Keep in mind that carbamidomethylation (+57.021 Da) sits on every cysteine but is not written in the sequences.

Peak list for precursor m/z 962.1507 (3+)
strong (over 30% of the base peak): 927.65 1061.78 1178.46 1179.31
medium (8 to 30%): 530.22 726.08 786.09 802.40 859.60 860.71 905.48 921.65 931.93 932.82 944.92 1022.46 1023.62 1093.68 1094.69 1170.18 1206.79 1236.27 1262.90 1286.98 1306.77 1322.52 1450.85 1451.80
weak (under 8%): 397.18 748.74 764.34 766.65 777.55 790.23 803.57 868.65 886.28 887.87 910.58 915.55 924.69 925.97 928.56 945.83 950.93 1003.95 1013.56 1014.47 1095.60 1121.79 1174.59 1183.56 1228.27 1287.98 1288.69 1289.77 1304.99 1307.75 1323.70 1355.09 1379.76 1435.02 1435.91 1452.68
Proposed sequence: NQATDPHPTGSSLKPFLAYGPAIENMK
How sure: 0.90
PTMs: none
Molecular formula: C128H198N34O40S
Precursor error: +2.7 ppm
Explained intensity: 36%
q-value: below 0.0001
Source protein: Penicillin binding protein 2 (pbpB, A0A0H3KCS5)
Protein's organism: Staphylococcus aureus
Precursor neutral mass: 2883.430 Da
Annotated peaks: 530.22 -> b5+; 726.08 -> y13++; 764.34 -> b7+; 766.65 -> b15++; 786.09 -> y22+++; 790.23 -> y14++; 802.40 -> y7+; 803.57 -> y7+ isotope; 859.60 -> y8+; 860.71 -> y8+ isotope; 931.93 -> b18++; 1013.56 -> b19++; 1022.46 -> y9+; 1093.68 -> y10+; 1094.69 -> y10+ isotope; 1178.46 -> y22++; 1206.79 -> y11+; 1288.69 -> b13-H2O+; 1289.77 -> b13-H2O+ isotope; 1306.77 -> b13+; 1307.75 -> b13+ isotope; 1450.85 -> y13+

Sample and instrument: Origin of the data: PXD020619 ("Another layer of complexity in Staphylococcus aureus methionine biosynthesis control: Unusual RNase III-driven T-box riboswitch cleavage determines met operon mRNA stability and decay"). Taxonomy: Staphylococcus aureus subsp. aureus str. Newman. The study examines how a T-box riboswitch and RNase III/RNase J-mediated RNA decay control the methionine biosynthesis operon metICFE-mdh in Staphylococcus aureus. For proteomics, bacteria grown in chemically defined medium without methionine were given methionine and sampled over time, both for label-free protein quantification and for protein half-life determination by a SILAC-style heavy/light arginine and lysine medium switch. Peptides were generated by digestion with trypsin. The technique used to fragment the peptides was CID. Fragments were measured at unit resolution, so match them within 0.5 m/z.